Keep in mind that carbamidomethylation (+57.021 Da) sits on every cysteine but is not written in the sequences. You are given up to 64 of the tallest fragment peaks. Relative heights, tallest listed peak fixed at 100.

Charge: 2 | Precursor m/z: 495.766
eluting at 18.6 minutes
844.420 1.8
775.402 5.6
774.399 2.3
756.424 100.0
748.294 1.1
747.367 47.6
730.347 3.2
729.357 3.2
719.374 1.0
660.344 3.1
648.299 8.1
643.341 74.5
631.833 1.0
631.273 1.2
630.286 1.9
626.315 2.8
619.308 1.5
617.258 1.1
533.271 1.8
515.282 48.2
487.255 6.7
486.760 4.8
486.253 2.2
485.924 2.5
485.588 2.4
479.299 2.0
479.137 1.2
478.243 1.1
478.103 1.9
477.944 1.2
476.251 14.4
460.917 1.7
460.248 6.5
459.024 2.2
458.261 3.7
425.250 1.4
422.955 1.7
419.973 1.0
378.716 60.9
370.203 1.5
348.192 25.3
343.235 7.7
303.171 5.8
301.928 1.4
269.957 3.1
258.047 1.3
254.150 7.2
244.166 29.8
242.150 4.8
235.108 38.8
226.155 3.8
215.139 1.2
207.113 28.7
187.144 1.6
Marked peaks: y7 (756.424), y6 (643.341), y7 2+ (378.716), y5 (515.282), b7 (747.367), b2 (235.108), y2 (244.166), a2 (207.113), b3 (348.192), b4 (476.251), b6 (648.299), y3 (343.235), prec-NH3 2+ (487.255), y8 2+ (460.248), prec-H2O 2+ (486.760), int IQ (242.150), y2-H2O (226.155), y4 (458.261), b7-NH3 (730.347), b7-H2O (729.357), y6-NH3 (626.315), b6-H2O (630.286), b5 (533.271), b8 (844.420), y7-NH3 2+ (370.203), b6-NH3 (631.273), a7 (719.374)
Possible peptides:
  AYIQGDVPK (99%)
Mods: none | Monoisotopic mass: 989.5182 Da | Explained intensity: 90% | Cleavages seen: 8 of 8 | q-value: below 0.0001

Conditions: The sample is from Staphylococcus aureus. The enzyme used for digestion was trypsin. Fragmentation was carried out by CID, with LTQ Orbitrap as the instrument.